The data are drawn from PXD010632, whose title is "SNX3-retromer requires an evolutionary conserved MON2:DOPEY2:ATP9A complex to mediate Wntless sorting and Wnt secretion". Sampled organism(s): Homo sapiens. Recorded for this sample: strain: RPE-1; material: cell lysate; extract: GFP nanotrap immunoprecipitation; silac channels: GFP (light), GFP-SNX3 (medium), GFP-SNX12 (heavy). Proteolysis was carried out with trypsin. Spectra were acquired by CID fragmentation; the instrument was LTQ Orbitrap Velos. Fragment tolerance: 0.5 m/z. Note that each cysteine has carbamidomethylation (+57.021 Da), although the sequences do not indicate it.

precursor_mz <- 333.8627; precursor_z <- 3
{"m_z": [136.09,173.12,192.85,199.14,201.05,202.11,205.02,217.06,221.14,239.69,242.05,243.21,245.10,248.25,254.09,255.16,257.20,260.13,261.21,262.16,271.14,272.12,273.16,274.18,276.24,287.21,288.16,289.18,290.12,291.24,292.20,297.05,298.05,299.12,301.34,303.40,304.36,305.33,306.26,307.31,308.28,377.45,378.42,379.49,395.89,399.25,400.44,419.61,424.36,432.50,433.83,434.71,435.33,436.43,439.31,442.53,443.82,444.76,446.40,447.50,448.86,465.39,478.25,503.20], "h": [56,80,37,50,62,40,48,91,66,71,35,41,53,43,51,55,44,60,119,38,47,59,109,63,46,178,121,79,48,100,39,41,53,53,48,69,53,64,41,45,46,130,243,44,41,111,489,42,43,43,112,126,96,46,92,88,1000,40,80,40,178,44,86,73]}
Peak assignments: {"b2+": 201.05, "b3+": 272.12, "y7++": 400.44, "y8++": 443.82, "y4+": 478.25}
Proposed sequence: LSALHPPEK(+8.01)
Estimated confidence: 90%
Error: +2.2 ppm; Explained intensity: 29%; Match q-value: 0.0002; Precursor neutral mass: 998.566 Da; Stretches of unproven order: L4-H5, P6-K9